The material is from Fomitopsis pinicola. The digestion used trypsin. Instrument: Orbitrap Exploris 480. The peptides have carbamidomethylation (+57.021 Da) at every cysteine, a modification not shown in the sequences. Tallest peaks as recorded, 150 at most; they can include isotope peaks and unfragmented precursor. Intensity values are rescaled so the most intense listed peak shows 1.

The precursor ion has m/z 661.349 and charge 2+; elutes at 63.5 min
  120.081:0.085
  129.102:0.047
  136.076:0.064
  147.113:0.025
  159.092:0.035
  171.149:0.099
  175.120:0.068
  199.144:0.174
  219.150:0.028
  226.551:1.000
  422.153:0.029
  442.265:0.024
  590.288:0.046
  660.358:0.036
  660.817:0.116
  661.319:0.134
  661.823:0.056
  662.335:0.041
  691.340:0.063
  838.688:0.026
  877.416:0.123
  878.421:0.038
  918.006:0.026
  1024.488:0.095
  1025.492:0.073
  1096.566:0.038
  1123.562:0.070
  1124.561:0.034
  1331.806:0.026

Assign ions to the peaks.
120.081: immonium F | 159.092: immonium W | 171.149: a2+ | 175.120: y1+ | 199.144: b2+ | 590.288: y5+ | 691.340: y6+ | 877.416: y7+ | 878.421: y7+ isotope | 1024.488: y8+ | 1025.492: y8+ isotope | 1123.562: y9+ | 1124.561: y9+ isotope

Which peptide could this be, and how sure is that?
VVVFWTANTER 99%

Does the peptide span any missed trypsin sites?
Zero.

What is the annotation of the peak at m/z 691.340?
The signal at m/z 691.340 is annotated y6+: the last 6 residues (TANTER), charge 1+.